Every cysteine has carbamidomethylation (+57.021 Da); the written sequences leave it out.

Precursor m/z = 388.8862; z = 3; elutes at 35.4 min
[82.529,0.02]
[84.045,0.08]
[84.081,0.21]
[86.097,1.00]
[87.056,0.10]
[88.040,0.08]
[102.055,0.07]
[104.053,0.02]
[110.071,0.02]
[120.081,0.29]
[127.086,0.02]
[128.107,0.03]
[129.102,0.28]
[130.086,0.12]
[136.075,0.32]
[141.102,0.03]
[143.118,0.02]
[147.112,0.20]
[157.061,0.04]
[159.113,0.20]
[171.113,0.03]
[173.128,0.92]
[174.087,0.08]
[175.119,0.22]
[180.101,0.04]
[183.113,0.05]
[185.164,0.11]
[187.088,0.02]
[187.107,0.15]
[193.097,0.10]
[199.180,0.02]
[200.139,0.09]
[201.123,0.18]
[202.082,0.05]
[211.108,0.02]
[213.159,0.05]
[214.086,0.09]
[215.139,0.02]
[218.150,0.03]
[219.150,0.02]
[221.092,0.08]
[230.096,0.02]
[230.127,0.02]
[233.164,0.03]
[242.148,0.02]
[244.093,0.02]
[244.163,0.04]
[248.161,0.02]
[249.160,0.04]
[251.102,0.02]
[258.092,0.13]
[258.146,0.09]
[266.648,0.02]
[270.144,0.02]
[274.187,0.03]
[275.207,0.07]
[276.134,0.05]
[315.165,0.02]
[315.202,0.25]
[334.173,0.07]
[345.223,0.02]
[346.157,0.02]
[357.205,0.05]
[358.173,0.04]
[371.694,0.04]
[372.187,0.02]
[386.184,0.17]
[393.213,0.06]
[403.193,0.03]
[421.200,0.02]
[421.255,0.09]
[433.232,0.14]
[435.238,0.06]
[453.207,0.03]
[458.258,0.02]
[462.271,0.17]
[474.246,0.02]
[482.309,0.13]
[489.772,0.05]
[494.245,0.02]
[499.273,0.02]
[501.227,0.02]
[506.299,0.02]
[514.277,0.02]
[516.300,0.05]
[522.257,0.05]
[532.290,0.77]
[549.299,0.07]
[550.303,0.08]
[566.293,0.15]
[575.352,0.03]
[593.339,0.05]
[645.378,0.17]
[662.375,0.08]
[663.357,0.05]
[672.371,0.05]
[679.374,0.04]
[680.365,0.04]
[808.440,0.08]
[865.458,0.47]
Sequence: VSIGYLPCKK, very high, 99%
Precursor mass error: -0.4 ppm; Explained intensity: 47%; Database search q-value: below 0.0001; Protein match: GTP cyclohydrolase 1 (100121765, A0A7M7TD10); Location: 161-170; Measured neutral mass: 1163.637 Da; Stretches of unproven order: V1-S2
Peak annotations: 147.112 is y1 +K; 275.207 is y2 +K; 435.238 is y3 +C; 532.290 is y4 +P; 266.648 is y4^2; 645.378 is y5 +L; 808.440 is y6 +Y; 865.458 is y7 +G; 433.232 is y7^2; 489.772 is y8^2 +I; 187.107 is b2 +VS; 129.102 is y1-H2O; 130.086 is y1-NH3; 514.277 is y4-H2O; 159.113 is a2; 258.146 is internal SIG; 334.173 is internal IGY; 386.184 is internal PCK; 84.081 is immonium K-NH3; 86.097 is immonium L/I; 136.075 is immonium Y

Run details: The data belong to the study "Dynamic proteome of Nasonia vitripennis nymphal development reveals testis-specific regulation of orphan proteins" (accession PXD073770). This one is from Nasonia vitripennis. Protease for the digest: trypsin. Instrument used: Q Exactive HF.